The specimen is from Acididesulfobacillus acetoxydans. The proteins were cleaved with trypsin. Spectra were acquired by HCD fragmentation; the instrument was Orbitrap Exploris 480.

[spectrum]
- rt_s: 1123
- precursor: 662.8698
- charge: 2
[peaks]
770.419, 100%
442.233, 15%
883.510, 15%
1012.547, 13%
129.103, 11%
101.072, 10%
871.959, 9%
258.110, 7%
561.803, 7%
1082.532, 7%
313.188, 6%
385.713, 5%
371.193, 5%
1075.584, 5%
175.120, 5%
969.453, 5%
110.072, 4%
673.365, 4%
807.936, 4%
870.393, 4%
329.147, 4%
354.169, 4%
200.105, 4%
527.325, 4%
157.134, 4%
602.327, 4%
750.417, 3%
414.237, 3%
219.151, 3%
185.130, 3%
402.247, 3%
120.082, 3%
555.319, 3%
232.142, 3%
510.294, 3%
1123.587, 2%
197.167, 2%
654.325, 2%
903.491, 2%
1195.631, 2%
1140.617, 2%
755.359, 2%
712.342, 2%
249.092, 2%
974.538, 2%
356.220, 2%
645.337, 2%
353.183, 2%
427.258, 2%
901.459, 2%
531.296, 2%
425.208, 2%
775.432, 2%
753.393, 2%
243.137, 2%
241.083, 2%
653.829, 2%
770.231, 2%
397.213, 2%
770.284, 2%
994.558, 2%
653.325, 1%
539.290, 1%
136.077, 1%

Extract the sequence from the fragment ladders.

The precursor is at m/z 662.8698, its charge is 2+, and its neutral mass is 1323.725 Da.

Reading the y ions from the C-terminus, with water plus a proton (19.018) as the start:
y1 175.120: +156.102 = R
y2 232.142: +57.022 = G
y4 402.247: +170.105 = a gap that fits A + V, or G + L/I (order open)
y5 531.296: +129.049 = E
y6 602.327: +71.031 = A
y7 673.365: +71.038 = A
y8 770.419: +97.054 = P
y9 883.510: +113.091 = L/I
y10 1012.547: +129.037 = E
y11 1140.617: +128.070 = Q
What remains between the final y ion and the whole peptide (MH+)? 184.12 = a gap that fits A + L/I (order open)

b ladder, read from the N-terminal end, beginning with a proton (1.007):
b2 185.130: +184.123 = a gap that fits A + L/I (order open)
b3 313.188: +128.058 = Q
b4 442.233: +129.045 = E
b5 555.319: +113.086 = L/I

These steps get as far as [184.123]QELPAAE[170.105]GR, leaving the gaps open. L = Leu or Ile.

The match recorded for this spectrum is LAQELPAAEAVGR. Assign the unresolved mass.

LA weighs 184.121, for the gap of 184.123.
AV weighs 170.106, for the gap of 170.105.
The peptide's calculated mass is 1323.715 Da.

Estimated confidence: 0.99
Peak identities:
immonium Q: 101.072
a2: 157.134
y1: 175.120
b2: 185.130
internal-AQ: 200.105
y2: 232.142
internal-EL: 243.137
internal-QE: 258.110
b3: 313.188
internal-AQE: 329.147
internal-QEL-H2O: 353.183
internal-QEL: 371.193
y8++: 385.713
y4: 402.247
a4: 414.237
b4-NH3: 425.208
b4: 442.233
a5: 527.325
y5: 531.296
b5: 555.319
y11-H2O++: 561.803
y6: 602.327
y7: 673.365
y8-NH3: 753.393
y8: 770.419
y9: 883.510
y10: 1012.547
b11-H2O: 1075.584
y11-NH3: 1123.587
y11: 1140.617